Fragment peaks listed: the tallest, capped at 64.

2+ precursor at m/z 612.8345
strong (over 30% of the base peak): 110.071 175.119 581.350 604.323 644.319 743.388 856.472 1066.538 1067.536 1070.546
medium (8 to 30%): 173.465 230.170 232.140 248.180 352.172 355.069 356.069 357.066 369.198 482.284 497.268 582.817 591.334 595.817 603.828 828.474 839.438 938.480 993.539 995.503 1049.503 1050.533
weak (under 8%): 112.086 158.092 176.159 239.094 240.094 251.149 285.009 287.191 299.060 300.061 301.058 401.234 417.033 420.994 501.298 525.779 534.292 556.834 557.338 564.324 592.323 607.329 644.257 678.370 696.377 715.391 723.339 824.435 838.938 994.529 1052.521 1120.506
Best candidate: (tmt)-GNQDVLHGR
How sure: very strong, 99%
Mods: a TMT 6/10/11-plex tag on the N-terminus; Precursor error: -2.4 ppm; Backbone bonds with an ion: 8 of 8; From protein: Phosphatase-like protein (CTHT_0037080, G0S7P6); Protein positions: 51-59; Neutral mass: 1223.654 Da
Peak identities: 110.071: imm(H) | 112.086: imm(R-NH3) | 158.092: y1-NH3+ | 175.119: y1+ | 230.170: cleaved tag | 232.140: y2+ | 251.149: int(LH) | 287.191: b1+ | 352.172: y3-NH3+ | 369.198: y3+ | 401.234: b2+ | 482.284: y4+ | 497.268: b7++ | 501.298: a3+ | 525.779: b8++ | 564.324: y5-NH3+ | 581.350: y5+ | 603.828: prec-H2O++ | 604.323: prec-NH3++ | 644.319: b4+ | 678.370: y6-H2O+ | 696.377: y6+ | 715.391: a5+ | 743.388: b5+ | 824.435: y7+ | 828.474: a6+ | 839.438: b6-NH3+ | 856.472: b6+ | 938.480: y8+ | 993.539: b7+

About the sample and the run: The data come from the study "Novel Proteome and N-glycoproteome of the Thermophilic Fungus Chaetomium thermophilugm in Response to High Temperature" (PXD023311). Sampled organism(s): Thermochaetoides thermophila. Conditions of this sample: strain: CGMCC 3.17990; material: mycelium; medium: CCM medium; time: 3 days growth; temperature: 30, 50 and 55 °C mixed in one TMT set; fraction: 13. Proteins were digested with trypsin. Fragmentation was carried out by HCD, with Q Exactive Plus as the instrument.